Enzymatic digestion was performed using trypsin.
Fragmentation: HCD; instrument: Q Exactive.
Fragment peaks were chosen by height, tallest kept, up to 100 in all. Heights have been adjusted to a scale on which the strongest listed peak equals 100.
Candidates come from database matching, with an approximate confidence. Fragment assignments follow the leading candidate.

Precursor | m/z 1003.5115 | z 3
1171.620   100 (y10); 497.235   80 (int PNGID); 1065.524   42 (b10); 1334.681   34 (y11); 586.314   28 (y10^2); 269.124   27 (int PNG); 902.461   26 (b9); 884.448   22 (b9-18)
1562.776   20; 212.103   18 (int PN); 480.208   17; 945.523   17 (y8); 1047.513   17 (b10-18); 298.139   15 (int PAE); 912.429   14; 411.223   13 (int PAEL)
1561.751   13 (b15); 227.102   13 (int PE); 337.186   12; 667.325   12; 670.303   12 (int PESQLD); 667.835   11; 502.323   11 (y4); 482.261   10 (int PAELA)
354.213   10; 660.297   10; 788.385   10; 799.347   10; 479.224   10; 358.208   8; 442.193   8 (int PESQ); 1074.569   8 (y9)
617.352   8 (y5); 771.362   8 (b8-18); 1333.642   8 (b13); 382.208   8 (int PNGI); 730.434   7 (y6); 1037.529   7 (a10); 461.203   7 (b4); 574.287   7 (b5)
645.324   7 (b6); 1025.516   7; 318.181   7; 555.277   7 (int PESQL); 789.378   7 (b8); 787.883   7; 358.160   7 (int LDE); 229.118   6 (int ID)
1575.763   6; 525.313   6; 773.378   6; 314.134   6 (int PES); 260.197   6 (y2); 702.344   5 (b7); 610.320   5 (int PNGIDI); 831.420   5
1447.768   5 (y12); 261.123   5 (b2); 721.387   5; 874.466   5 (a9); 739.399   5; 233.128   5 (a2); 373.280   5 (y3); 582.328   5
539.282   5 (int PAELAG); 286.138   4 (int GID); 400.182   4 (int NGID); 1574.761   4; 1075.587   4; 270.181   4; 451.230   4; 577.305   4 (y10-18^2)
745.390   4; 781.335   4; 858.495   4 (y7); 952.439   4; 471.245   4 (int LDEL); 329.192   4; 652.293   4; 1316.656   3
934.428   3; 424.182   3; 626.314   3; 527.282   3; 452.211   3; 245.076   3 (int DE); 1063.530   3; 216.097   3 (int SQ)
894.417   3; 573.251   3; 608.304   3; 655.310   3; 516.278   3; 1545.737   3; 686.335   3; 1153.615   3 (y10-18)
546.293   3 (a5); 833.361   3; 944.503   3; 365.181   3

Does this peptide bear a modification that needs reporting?
No, there is none to report.

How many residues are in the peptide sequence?
Length: 27 residues.

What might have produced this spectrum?
YPAELAGSLYPNGIDIYPESQLDELIK
Posterior probability: 0.99
Runners-up: nothing close

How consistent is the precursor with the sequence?
The computed m/z is 1003.5095; the error is therefore +2.0 ppm.

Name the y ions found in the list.
y2, y3, y4, y5, y6, y7, y8, y9, y10, y11 and y12.

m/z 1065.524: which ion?
The peak at m/z 1065.524 is the ion b10, which here means the first 10 residues (YPAELAGSLY), charge 1+.

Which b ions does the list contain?
b2, b4, b5, b6, b7, b8, b9, b10, b13 and b15.